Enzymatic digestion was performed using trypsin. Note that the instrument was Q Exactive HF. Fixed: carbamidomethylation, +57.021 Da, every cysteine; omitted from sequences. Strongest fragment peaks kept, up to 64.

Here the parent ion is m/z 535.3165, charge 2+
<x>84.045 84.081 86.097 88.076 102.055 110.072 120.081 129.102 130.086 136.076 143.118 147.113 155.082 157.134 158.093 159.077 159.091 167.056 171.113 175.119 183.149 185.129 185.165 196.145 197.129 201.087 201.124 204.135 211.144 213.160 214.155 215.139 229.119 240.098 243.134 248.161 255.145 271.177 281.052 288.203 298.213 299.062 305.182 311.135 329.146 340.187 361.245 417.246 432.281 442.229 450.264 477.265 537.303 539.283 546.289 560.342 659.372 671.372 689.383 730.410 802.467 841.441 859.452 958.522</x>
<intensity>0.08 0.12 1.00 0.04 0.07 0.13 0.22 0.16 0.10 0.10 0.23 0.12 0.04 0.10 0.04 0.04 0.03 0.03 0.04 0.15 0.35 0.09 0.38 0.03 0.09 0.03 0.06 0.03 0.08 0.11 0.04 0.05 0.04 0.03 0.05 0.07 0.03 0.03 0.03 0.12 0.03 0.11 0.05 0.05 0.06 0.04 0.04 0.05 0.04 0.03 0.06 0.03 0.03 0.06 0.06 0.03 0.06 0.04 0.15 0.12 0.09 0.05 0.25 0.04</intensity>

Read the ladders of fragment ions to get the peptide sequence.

The precursor sits at m/z 535.3165 with charge 2+, so the neutral mass is 1068.618 Da.

y fragments, read from the C-terminus, starting with one water and one proton (19.018):
y1 147.113: +128.095 = K
y2 248.161: +101.048 = T
y3 361.245: +113.084 = L/I
y4 432.281: +71.036 = A
y5 560.342: +128.061 = Q
y6 689.383: +129.041 = E
y7 802.467: +113.084 = L/I
Remainder from the last y ion to MH+: 267.16 = an unread stretch

What the steps support is {267.16}LEQALTK; they leave the rest open. I and L are not distinguished.

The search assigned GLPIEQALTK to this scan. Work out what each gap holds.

GLP accounts for the 267.16 gap (calc. 267.158).
Its calculated mass is 1068.618 Da, and the precursor gives 1068.618.

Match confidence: high, 99%
Explained peaks:
* 147.113 = y1
* 248.161 = y2
* 361.245 = y3
* 432.281 = y4
* 560.342 = y5
* 689.383 = y6
* 802.467 = y7
* 450.264 = y8++
* 171.113 = b2
* 129.102 = y1-H2O
* 130.086 = y1-NH3
* 671.372 = y6-H2O
* 143.118 = a2
* 311.135 = int(EQA-H2O)
* 329.146 = int(EQA)
* 340.187 = int(PIE)
* 442.229 = int(IEQA)
* 539.283 = int(PIEQA)
* 84.045 = immonium E-H2O
* 84.081 = immonium K-NH3
* 86.097 = immonium L/I
* 102.055 = immonium E